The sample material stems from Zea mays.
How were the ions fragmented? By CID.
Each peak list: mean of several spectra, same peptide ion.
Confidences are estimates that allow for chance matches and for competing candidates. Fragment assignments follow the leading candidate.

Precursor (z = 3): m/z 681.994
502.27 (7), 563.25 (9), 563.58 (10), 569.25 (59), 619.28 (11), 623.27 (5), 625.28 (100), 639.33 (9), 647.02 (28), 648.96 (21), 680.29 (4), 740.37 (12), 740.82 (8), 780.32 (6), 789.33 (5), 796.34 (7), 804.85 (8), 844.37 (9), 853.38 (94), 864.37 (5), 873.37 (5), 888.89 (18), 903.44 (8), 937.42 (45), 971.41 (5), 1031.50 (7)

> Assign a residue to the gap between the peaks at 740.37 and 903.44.
The gap equals 163.07 and corresponds to tyrosine (Y), which has a residue mass of 163.06.

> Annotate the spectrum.
502.27 → y4
639.33 → y5
740.37 → y6
903.44 → y7
1031.50 → y8
740.82 → y12(2+)
804.85 → y13(2+)
853.38 → y14(2+)
888.89 → y15(2+)
937.42 → y16(2+)
625.28 → y16(3+)
648.96 → y17(3+)
796.34 → y13-NH3(2+)
844.37 → y14-H2O(2+)
623.27 → int. PAPQND

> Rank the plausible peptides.
VAPAPQNDGYQYTHFAHK, probability 99%